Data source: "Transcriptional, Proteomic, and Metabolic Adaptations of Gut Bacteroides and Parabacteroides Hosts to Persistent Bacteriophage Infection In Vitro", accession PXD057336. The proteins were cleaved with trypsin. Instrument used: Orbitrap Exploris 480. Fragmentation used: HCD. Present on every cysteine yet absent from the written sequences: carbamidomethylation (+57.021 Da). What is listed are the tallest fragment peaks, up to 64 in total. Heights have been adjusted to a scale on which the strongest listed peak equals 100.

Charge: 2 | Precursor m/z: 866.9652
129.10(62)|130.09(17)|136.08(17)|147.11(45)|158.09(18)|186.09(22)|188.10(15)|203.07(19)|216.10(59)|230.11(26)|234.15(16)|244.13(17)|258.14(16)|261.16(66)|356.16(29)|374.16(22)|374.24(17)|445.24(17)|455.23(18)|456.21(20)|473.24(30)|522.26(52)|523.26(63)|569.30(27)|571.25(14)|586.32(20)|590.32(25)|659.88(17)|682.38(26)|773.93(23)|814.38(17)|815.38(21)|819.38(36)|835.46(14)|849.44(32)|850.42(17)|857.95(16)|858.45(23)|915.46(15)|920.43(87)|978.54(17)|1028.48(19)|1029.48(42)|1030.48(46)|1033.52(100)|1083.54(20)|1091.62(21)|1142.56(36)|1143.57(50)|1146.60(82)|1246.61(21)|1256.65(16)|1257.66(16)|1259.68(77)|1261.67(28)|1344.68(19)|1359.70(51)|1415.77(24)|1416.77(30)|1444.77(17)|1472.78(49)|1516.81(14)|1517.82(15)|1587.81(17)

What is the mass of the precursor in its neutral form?
Take the m/z, subtract 1.00728, multiply what remains by 2, and you get 1731.916 Da.

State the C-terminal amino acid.
Lysine [K].

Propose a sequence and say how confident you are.
1. ADLDQVLGRDYLINK, secure

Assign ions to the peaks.
- y1-H2O+, 129.10
- y1-NH3+, 130.09
- imm. Y, 136.08
- y1+, 147.11
- y2-NH3+, 244.13
- y2+, 261.16
- y11++, 659.88
- y13++, 773.93
- parent-H2O++, 857.95
- parent-NH3++, 858.45
- y8+, 978.54
- b10+, 1083.54
- y9+, 1091.62
- b11+, 1246.61
- b12+, 1359.70
- y12-H2O+, 1415.77
- y12-H2O+ isotope, 1416.77
- a13+, 1444.77
- b13+, 1472.78
Probable co-eluting peptide: NTTGVLLLTNDGDLASK, 2+, precursor 866.46. Ions: b2+ 216.10, y2+ 234.15, b5+ 473.24, b6+ 586.32, y6+ 590.32, y8+ 819.38, y9+ 920.43, y10+ 1033.52, y11+ 1146.60, y12+ 1259.68, y15+ 1516.81